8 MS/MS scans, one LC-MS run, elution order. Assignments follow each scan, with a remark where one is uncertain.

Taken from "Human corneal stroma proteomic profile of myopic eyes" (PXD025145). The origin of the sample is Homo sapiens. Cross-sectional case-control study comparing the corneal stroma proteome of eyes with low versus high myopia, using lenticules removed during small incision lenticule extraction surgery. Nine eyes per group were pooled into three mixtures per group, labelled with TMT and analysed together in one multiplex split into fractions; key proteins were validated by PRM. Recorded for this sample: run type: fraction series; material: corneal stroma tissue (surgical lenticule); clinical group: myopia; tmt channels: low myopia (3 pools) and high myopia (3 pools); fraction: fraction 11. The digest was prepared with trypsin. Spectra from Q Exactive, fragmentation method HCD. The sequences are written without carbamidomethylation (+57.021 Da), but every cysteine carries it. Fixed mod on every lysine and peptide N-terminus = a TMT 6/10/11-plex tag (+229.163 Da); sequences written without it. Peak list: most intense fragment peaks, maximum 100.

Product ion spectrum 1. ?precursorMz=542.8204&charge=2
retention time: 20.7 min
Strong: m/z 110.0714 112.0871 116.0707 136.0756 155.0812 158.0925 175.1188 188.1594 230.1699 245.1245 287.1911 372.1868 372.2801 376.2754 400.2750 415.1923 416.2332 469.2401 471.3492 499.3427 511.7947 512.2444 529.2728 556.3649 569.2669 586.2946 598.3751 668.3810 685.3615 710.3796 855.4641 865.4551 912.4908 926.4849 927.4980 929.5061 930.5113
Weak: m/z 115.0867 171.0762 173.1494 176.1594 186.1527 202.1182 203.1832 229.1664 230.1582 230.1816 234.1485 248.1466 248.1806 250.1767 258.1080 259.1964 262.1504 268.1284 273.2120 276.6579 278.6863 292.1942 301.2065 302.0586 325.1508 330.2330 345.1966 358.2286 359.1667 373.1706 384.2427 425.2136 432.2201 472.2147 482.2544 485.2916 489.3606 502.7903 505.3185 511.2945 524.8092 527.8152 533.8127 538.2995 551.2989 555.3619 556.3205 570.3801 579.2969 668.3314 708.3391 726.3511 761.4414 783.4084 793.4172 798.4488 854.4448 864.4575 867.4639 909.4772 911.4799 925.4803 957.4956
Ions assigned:
  175.1188 y1 +R
  262.1504 y2 +S
  432.2201 y4 +P[Oxidation]G
  529.2728 y5 +P
  586.2946 y6 +G
  685.3615 y7 +V
  798.4488 y8 +L
  287.1911 b1 +G
  400.2750 b2 +L
  499.3427 b3 +V
  556.3649 b4 +G
  158.0925 y1-NH3
  245.1245 y2-NH3
  415.1923 y4-NH3
  512.2444 y5-NH3
  569.2669 y6-NH3
  668.3314 y7-NH3
  259.1964 a1
  372.2801 a2
  471.3492 a3
  533.8127 precursor-H2O 2+
  258.1080 internal P[Oxidation]GS
  268.1284 internal GPP[Oxidation]
  325.1508 internal GPP[Oxidation]G
  112.0871 Imm-R-NH3
  230.1699 intact tag
Suggested sequence: GLVGPP[Oxidation]GSR
How sure: likely, 75%

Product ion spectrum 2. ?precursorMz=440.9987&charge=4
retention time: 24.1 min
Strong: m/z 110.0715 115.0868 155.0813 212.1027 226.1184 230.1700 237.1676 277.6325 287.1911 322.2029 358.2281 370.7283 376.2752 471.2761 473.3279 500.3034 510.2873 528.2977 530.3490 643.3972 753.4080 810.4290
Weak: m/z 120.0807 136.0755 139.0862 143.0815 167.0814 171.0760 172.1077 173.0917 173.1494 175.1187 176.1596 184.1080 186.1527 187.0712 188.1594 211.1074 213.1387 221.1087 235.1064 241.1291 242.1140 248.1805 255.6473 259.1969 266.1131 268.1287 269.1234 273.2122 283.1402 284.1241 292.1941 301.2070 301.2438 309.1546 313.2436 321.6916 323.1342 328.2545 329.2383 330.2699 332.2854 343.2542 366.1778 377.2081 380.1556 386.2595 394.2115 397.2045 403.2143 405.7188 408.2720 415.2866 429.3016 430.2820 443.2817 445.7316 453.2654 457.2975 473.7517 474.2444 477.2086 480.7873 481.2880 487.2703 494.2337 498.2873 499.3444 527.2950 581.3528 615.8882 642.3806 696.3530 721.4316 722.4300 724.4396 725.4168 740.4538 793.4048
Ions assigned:
  376.2752 y1 +K
  473.3279 y2 +P
  237.1676 y2 2+
  530.3490 y3 +G
  643.3972 y4 +P[Oxidation]
  322.2029 y4 2+
  740.4538 y5 +P
  370.7283 y5 2+
  287.1911 b1 +G
  471.2761 b3 +PS
  528.2977 b4 +G
  753.4080 b6 +PQ
  810.4290 b7 +G
  453.2654 b3-H2O
  510.2873 b4-H2O
  793.4048 b7-NH3
  259.1969 a1
  443.2817 a3
  500.3034 a4
  725.4168 a6
  143.0815 internal P[Oxidation]G-CO
  155.0813 internal GP
  171.0760 internal P[Oxidation]G
  211.1074 internal PP[Oxidation]
  212.1027 internal GPG
  226.1184 internal PQ
  242.1140 internal PSG
  268.1287 internal GPP[Oxidation]
  269.1234 internal GPGG
  283.1402 internal GPQ
  309.1546 internal PGGP
  494.2337 internal PQGPGG
  230.1700 intact tag
Suggested sequence: GPSGPQGPGGPP[Oxidation]GPK
How sure: probable, 90%

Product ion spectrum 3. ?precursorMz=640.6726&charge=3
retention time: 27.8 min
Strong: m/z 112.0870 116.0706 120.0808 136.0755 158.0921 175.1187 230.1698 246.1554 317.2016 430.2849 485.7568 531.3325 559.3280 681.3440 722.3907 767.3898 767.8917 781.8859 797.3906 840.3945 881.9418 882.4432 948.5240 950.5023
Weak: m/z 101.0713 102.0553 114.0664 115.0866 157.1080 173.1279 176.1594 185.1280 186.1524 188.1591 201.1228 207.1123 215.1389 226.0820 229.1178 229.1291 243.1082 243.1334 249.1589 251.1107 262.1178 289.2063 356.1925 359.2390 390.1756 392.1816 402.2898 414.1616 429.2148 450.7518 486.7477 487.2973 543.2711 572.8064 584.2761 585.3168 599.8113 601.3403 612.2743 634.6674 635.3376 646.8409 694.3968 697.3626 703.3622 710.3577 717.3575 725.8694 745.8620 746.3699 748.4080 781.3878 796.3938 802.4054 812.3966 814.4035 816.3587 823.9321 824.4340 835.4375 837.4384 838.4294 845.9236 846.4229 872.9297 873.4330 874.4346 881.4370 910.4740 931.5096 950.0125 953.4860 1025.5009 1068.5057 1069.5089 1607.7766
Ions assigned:
  175.1187 y1 +R
  246.1554 y2 +A
  359.2390 y3 +I
  487.2973 y4 +Q
  601.3403 y5 +N
  748.4080 y6 +F
  835.4375 y7 +S
  948.5240 y8 +L
  543.2711 y9 2+ +D[Cation:Na]
  599.8113 y10 2+ +L
  681.3440 y11 2+ +Y
  745.8620 y12 2+ +E
  802.4054 y13 2+ +L
  317.2016 b1 +S
  430.2849 b2 +L
  559.3280 b3 +E
  722.3907 b4 +Y
  157.1080 y1-H2O
  158.0921 y1-NH3
  229.1291 y2-NH3
  1068.5057 y9-NH3
  289.2063 a1
  402.2898 a2
  531.3325 a3
  694.3968 a4
  634.6674 precursor-H2O 3+
  173.1279 internal LS-CO
  185.1280 internal IA
  201.1228 internal LS
  215.1389 internal LE-CO
  243.1082 internal NQ
  243.1334 internal LE
  262.1178 internal FN
  356.1925 internal NQI
  390.1756 internal FNQ
  414.1616 internal YLD[Cation:Na]
  101.0713 Imm-Q
  102.0553 Imm-E
  112.0870 Imm-R-NH3
  120.0808 Imm-F
  136.0755 Imm-Y
  230.1698 intact tag
  746.3699 y12 2+ isotope
Suggested sequence: SLEYLDLSFNQIAR and a sodium ion in place of a proton (+21.982 Da), position not fixed by the fragments
How sure: probable, 90%

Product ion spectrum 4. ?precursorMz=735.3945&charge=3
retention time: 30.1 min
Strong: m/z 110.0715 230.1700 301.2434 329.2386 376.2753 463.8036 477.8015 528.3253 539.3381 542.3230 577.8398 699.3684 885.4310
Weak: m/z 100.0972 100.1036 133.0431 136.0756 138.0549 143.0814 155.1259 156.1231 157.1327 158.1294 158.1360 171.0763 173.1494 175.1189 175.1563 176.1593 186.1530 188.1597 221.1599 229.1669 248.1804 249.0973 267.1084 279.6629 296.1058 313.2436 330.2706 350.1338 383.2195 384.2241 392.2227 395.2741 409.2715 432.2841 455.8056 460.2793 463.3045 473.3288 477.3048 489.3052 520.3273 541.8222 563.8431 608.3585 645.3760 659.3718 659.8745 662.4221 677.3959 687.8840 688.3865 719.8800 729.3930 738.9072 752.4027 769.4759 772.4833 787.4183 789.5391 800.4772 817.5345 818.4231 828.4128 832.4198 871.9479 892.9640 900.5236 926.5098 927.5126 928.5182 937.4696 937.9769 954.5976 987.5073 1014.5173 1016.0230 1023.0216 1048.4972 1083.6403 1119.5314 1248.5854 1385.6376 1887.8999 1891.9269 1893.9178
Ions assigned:
  376.2753 y1 +K
  539.3381 y2 +Y
  699.3684 y3 +C
  828.4128 y4 +E
  885.4310 y5 +G
  1048.4972 y6 +Y
  1119.5314 y7 +A
  1248.5854 y8 +E
  1385.6376 y9 +H
  871.9479 y10 2+ +K
  937.4696 y11 2+ +M
  329.2386 b1 +V
  460.2793 b2 +M
  817.5345 b3 +K
  409.2715 b3 2+
  954.5976 b4 +H
  477.8015 b4 2+
  1083.6403 b5 +E
  542.3230 b5 2+
  577.8398 b6 2+ +A
  659.3718 b7 2+ +Y
  687.8840 b8 2+ +G
  752.4027 b9 2+ +E
  832.4198 b10 2+ +C
  301.2434 a1
  432.2841 a2
  789.5391 a3
  350.1338 internal YGE
  110.0715 Imm-H
  133.0431 Imm-C(cam)
  136.0756 Imm-Y
  230.1700 intact tag
  659.8745 b7 2+ isotope
  688.3865 b8 2+ isotope
  937.9769 y11 2+ isotope
Suggested sequence: VMKHEAYGECYK isolated at M+2
How sure: confident, 99%

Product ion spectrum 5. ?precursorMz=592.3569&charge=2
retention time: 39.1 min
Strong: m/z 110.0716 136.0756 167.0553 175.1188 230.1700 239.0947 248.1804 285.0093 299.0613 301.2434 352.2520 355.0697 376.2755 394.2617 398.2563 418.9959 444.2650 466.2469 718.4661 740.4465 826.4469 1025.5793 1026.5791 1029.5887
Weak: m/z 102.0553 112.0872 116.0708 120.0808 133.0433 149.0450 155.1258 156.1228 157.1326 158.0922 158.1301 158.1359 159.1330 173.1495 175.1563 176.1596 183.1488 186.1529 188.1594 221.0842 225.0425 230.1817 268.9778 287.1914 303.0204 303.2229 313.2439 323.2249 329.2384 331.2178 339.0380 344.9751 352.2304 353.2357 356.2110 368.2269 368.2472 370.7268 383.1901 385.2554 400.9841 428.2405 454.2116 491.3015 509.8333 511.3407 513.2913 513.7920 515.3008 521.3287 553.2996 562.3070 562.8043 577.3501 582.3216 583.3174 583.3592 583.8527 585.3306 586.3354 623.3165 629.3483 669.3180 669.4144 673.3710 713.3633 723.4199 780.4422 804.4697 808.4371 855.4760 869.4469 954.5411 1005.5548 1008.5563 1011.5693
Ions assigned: none
Suggested sequence: no confident match

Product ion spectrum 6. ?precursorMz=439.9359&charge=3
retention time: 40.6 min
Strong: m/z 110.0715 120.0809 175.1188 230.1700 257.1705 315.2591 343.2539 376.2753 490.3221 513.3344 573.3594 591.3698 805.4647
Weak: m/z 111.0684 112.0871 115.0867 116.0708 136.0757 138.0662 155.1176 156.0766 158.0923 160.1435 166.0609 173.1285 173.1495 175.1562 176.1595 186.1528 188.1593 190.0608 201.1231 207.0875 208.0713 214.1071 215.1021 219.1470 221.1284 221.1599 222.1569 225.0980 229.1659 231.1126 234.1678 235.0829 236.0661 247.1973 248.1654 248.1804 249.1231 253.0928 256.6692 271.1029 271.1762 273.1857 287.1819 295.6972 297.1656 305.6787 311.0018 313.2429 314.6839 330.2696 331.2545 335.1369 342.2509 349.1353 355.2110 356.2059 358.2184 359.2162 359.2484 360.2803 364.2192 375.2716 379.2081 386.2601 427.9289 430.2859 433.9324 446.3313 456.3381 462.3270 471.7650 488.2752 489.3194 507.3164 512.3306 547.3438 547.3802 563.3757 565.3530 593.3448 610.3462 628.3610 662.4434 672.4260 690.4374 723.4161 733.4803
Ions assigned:
  376.2753 y1 +K
  513.3344 y2 +H
  257.1705 y2 2+
  628.3610 y3 +N[Deamidated]
  314.6839 y3 2+
  364.2192 y4 2+ +V
  488.2752 y6 2+ +FT
  343.2539 b1 +I
  490.3221 b2 +F
  591.3698 b3 +T
  690.4374 b4 +V
  805.4647 b5 +N[Deamidated]
  471.7650 b6 2+ +H
  359.2484 y1-NH3
  610.3462 y3-H2O
  573.3594 b3-H2O
  672.4260 b4-H2O
  315.2591 a1
  462.3270 a2
  563.3757 a3
  662.4434 a4
  433.9324 precursor-H2O 3+
  173.1285 internal TV-CO
  201.1231 internal TV
  215.1021 internal VN[Deamidated]
  221.1284 internal FT-CO
  225.0980 internal N[Deamidated]H-CO
  231.1126 internal FT-H2O
  249.1231 internal FT
  253.0928 internal N[Deamidated]H
  110.0715 Imm-H
  120.0809 Imm-F
  230.1700 intact tag
Suggested sequence: IFTVN[Deamidated]HK
How sure: confident, 99%

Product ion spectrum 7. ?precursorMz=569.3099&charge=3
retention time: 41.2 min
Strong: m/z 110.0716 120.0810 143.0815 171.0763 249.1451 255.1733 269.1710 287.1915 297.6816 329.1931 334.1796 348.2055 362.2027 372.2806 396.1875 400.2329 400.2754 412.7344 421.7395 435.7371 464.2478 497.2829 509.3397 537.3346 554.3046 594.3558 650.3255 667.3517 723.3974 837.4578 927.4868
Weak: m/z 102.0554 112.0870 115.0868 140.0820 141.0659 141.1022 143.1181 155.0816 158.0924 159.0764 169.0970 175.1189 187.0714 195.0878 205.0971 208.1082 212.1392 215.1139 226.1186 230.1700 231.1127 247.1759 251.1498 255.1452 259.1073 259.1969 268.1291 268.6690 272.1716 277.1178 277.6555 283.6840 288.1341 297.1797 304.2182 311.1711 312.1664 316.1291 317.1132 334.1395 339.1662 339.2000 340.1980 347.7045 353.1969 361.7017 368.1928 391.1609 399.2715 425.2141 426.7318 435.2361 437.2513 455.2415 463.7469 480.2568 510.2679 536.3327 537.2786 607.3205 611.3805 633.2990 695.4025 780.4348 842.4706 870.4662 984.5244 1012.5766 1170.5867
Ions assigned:
  175.1189 y1 +R
  272.1716 y2 +P
  400.2329 y3 +Q
  497.2829 y4 +P
  249.1451 y4 2+
  554.3046 y5 +G
  277.6555 y5 2+
  594.3558 b3 +VQH
  297.6816 b3 2+
  158.0924 y1-NH3
  255.1452 y2-NH3
  480.2568 y4-NH3
  537.2786 y5-NH3
  102.0554 Imm-E
  110.0716 Imm-H
  112.0870 Imm-R-NH3
  230.1700 intact tag
Suggested sequence: VQHAPLEM[Oxidation]GPQPR isolated at M+1
How sure: possible, 50%
Alternatives: VQHAP[Oxidation]LEMGPQPR isolated at M+1 [possible, 40%]
Localization is not certain.

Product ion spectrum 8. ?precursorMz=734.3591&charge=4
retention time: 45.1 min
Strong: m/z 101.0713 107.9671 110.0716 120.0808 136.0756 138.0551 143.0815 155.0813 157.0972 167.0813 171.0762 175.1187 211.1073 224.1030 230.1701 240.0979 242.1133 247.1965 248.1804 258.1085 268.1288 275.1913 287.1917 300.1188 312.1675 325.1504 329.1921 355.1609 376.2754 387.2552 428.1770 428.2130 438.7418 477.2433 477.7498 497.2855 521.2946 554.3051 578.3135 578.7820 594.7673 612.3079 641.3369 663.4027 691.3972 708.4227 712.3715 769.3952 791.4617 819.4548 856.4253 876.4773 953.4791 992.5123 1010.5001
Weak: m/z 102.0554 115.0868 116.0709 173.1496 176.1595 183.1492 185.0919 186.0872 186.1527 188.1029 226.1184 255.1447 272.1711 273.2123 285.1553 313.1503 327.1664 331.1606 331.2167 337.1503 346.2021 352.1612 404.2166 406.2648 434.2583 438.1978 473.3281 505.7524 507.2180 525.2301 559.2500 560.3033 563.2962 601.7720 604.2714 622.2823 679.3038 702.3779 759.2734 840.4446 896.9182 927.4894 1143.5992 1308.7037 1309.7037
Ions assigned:
  175.1187 y1 +R
  272.1711 y2 +P
  329.1921 y3 +G
  497.2855 y5 +PA
  554.3051 y6 +G
  641.3369 y7 +S
  712.3715 y8 +A
  769.3952 y9 +G
  856.4253 y10 +S
  953.4791 y11 +P
  477.2433 y11 2+
  1010.5001 y12 +G
  505.7524 y12 2+
  287.1917 b1 +G
  434.2583 b2 +F
  521.2946 b3 +S
  578.3135 b4 +G
  691.3972 b5 +L
  819.4548 b6 +Q
  876.4773 b7 +G
  1143.5992 b10 +PP[Oxidation]G
  255.1447 y2-NH3
  312.1675 y3-NH3
  560.3033 b4-H2O
  406.2648 a2
  663.4027 a5
  791.4617 a6
  224.1030 internal GPS-H2O
  226.1184 internal GPA
  240.0979 internal P[Oxidation]GS-H2O
  242.1133 internal GPS
  258.1085 internal P[Oxidation]GS
  268.1288 internal GPP[Oxidation]
  300.1188 internal P[Oxidation]GE
  313.1503 internal PSGA
  325.1504 internal GPP[Oxidation]G
  355.1609 internal PP[Oxidation]GS
  428.1770 internal P[Oxidation]GEQ
  438.1978 internal P[Oxidation]GPP[Oxidation]G
  525.2301 internal P[Oxidation]GPP[Oxidation]GS
  101.0713 Imm-Q
  102.0554 Imm-E
  120.0808 Imm-F
  230.1701 intact tag
Suggested sequence: GFSGLQGPP[Oxidation]GPP[Oxidation]GSP[Oxidation]GEQGPSGASGPAGPR
How sure: possible, 60%